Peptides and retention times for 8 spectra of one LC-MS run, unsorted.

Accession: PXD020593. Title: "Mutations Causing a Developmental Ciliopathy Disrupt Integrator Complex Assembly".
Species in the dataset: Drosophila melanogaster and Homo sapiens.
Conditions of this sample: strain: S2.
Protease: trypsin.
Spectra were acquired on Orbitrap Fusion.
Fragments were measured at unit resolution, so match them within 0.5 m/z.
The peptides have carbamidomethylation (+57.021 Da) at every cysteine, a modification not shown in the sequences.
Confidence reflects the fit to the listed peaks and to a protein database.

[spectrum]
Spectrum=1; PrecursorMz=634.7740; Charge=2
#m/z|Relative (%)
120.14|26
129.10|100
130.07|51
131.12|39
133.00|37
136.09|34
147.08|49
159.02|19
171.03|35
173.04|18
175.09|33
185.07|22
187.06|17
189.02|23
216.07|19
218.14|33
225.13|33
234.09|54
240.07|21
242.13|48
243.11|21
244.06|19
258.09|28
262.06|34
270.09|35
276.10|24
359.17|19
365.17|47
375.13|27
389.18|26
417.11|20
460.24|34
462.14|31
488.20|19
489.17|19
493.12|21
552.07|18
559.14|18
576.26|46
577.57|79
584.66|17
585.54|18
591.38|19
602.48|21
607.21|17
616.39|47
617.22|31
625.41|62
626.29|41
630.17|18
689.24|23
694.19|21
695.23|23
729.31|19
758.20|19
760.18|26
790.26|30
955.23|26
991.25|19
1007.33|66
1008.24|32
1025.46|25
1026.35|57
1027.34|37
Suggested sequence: CTGCTINWEK
Probability: 99%
Interpreted peaks: y1 147.08, y2 276.10, y3 462.14, y4 576.26, y5 689.24, y6 790.26, y8 1007.33, b2 262.06, y1-H2O 129.10, y2-H2O 258.09, y4-NH3 559.14, a1 133.00, a2 234.09, prec-H2O++ 625.41, imm W 159.02, y8 iso1 1008.24
Eluted at 15.2 min

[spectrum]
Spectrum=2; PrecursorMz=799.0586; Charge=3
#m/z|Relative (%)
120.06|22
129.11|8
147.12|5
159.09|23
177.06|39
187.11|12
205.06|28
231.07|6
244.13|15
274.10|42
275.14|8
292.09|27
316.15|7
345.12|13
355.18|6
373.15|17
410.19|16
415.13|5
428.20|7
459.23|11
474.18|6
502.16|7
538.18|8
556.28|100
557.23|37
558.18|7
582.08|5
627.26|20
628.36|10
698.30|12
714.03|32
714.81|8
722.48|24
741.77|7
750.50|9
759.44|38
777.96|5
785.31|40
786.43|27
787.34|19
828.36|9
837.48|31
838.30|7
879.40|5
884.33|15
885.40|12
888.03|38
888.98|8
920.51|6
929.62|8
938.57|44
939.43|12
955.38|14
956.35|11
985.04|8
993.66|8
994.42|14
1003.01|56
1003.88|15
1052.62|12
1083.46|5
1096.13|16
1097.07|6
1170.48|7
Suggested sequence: GFSVETTTEGTDSQAVSAAPPSKK
Probability: 99%
Interpreted peaks: y1 147.12, y4 459.23, y5 556.28, y6 627.26, y7 698.30, y8 785.31, y9 884.33, y10 955.38, y11 1083.46, y12 1170.48, y15++ 722.48, y17++ 837.48, y18++ 888.03, y19++ 938.57, y20++ 1003.01, y21++ 1052.62, y22++ 1096.13, b2 205.06, b3 292.09, b19++ 920.51, y1-H2O 129.11, y3-NH3 345.12, y5-H2O 538.18, y16-H2O++ 777.96, y17-H2O++ 828.36, y19-H2O++ 929.62, b2-H2O 187.11, b3-H2O 274.10, b4-H2O 373.15, b5-H2O 502.16, a2 177.06, imm F 120.06, y5 iso1 557.23, y6 iso1 628.36, y10 iso1 956.35
Eluted at 16.6 min

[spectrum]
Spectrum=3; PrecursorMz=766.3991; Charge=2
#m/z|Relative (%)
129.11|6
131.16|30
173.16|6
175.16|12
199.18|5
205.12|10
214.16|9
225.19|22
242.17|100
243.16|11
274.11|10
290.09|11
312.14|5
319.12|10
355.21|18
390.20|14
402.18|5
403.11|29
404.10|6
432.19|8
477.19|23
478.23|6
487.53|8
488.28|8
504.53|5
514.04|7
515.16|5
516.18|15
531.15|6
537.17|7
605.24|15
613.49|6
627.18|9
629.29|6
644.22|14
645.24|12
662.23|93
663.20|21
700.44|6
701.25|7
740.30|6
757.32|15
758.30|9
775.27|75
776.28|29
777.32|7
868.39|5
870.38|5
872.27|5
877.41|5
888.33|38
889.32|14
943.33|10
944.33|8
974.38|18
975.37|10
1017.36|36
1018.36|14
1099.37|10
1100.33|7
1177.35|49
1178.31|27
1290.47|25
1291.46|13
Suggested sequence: LQICEILGQSSQR
Probability: 99%
Interpreted peaks: y1 175.16, y3 390.20, y4 477.19, y5 605.24, y6 662.23, y7 775.27, y8 888.33, y9 1017.36, y10 1177.35, y11 1290.47, b2 242.17, b3 355.21, b5 644.22, b2-NH3 225.19, b5-NH3 627.18, b6-NH3 740.30, a2 214.16, y4 iso1 478.23, y6 iso1 663.20, y7 iso1 776.28, y8 iso1 889.32, y9 iso1 1018.36, y10 iso1 1178.31, y11 iso1 1291.46
Eluted at 24.5 min

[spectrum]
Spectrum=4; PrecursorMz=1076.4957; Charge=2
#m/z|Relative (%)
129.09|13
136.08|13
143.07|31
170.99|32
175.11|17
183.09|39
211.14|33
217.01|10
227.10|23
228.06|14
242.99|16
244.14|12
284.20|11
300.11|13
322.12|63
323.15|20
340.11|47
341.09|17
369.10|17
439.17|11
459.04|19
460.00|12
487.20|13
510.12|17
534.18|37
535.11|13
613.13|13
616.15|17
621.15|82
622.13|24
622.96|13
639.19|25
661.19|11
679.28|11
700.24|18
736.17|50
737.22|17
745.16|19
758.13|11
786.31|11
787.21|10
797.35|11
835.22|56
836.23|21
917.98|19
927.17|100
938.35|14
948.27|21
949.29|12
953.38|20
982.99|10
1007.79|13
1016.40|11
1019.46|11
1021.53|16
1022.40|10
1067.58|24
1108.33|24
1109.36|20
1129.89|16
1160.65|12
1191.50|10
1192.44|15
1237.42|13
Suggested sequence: GLEPLEFEECIVDSPDFR
Probability: 99%
Interpreted peaks: y1 175.11, y2 322.12, y4 534.18, y5 621.15, y6 736.17, y7 835.22, y8 948.27, y9 1108.33, y10 1237.42, y15++ 927.17, b2 170.99, b3 300.11, b5 510.12, b6 639.19, b7 786.31, a2 143.07, a4 369.10, a9 1016.40, prec-H2O++ 1067.58, y4 iso1 535.11, y5 iso1 622.13, y6 iso1 737.22, y7 iso1 836.23, y8 iso1 949.29, y9 iso1 1109.36
Eluted at 33.4 min

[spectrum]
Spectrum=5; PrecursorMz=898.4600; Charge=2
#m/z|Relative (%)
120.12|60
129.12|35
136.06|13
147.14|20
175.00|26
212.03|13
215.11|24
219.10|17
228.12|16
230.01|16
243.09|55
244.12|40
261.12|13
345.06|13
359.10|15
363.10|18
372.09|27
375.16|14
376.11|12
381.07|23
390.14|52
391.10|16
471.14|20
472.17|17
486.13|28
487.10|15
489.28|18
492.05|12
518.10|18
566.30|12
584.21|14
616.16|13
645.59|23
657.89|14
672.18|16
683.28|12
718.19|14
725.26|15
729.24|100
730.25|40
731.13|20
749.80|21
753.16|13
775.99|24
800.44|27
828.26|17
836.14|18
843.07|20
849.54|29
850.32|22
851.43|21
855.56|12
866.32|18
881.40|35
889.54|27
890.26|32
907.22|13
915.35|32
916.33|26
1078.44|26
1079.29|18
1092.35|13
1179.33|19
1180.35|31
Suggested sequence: ELFVQTYSVPNHHPK
Probability: 99%
Interpreted peaks: y1 147.14, y2 244.12, y3 381.07, y4 518.10, y6 729.24, y7 828.26, y8 915.35, y9 1078.44, b2 243.09, b3 390.14, b4 489.28, b6 718.19, b7 881.40, y1-H2O 129.12, y3-H2O 363.10, b3-H2O 372.09, b4-H2O 471.14, a2 215.11, prec-H2O++ 889.54, prec-NH3++ 890.26, imm F 120.12, imm Y 136.06, b3 iso1 391.10, y6 iso1 730.25, y9 iso1 1079.29
Eluted at 16.0 min

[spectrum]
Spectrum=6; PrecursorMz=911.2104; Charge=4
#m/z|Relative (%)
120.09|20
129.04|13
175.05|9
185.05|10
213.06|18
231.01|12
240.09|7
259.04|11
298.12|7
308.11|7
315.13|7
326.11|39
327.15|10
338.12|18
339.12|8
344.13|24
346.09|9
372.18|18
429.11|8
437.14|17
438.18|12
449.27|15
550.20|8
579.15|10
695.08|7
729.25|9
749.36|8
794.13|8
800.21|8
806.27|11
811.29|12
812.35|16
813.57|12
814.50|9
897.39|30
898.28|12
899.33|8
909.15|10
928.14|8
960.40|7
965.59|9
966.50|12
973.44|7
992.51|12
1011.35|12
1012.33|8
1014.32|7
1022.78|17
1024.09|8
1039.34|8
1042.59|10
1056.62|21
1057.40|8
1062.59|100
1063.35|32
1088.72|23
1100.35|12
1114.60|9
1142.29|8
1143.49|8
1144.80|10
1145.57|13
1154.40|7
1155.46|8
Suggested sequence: ETIIPDLYKDLLDEEDIEKNIMNPAEEVGPAK
Probability: 99%
Interpreted peaks: y3 315.13, y4 372.18, y7 729.25, y8 800.21, y9 897.39, y9++ 449.27, y10 1011.35, y14++ 749.36, y17++ 928.14, y18++ 992.51, y20++ 1114.60, y28+++ 1062.59, y29+++ 1100.35, b2 231.01, b3 344.13, y1-H2O 129.04, y3-NH3 298.12, b2-H2O 213.06, b3-H2O 326.11, a4 429.11, y9 iso1 898.28, y10 iso1 1012.33
Eluted at 35.1 min

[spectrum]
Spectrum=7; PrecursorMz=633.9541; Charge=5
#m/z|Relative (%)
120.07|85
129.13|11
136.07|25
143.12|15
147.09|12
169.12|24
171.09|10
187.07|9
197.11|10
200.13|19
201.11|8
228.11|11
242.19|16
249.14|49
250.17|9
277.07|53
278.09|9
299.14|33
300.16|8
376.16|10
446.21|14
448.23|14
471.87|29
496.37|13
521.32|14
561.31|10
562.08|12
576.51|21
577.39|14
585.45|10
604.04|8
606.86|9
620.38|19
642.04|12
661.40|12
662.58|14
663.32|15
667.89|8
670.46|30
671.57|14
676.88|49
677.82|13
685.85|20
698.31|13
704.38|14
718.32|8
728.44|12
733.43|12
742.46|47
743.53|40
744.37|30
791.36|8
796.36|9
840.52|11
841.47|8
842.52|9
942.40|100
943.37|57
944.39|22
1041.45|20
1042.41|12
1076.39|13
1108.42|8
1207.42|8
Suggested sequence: LYVDKKYETVIMPVFGIQVPFHISTIK
Probability: 99%
Interpreted peaks: y1 147.09, y4 448.23, y5 561.31, y6 698.31, y8 942.40, y8++ 471.87, y9 1041.45, y9++ 521.32, y10++ 585.45, y11++ 642.04, y12++ 670.46, y13+++ 496.37, b2 277.07, b3 376.16, b10++ 620.38, b11++ 676.88, b12++ 742.46, b13++ 791.36, b14++ 840.52, a2 249.14, imm F 120.07, imm Y 136.07, y8 iso1 943.37, y9 iso1 1042.41
Eluted at 31.9 min

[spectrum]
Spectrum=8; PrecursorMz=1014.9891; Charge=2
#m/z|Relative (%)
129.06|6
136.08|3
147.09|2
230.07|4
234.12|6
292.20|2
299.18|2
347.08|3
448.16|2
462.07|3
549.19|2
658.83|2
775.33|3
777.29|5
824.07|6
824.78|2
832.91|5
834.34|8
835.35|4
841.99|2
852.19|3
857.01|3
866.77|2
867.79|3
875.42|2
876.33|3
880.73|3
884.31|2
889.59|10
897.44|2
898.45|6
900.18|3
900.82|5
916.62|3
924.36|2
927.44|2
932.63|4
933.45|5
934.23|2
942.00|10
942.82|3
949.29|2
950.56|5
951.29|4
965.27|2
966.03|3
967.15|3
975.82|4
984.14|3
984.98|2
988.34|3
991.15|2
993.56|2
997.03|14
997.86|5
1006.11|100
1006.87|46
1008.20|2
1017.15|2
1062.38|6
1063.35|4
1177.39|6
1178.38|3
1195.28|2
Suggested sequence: QTSYKEDDLDRETTISK
Probability: 99%
Interpreted peaks: y1 147.09, y2 234.12, y3 347.08, y4 448.16, y5 549.19, y13++ 775.33, y14++ 857.01, b2 230.07, b7 852.19, b8 967.15, y1-H2O 129.06, b4-H2O 462.07, b15-H2O++ 889.59, b16++ or y16-H2O++ 942.00, prec-H2O++ 1006.11, imm Y 136.08
Eluted at 12.5 min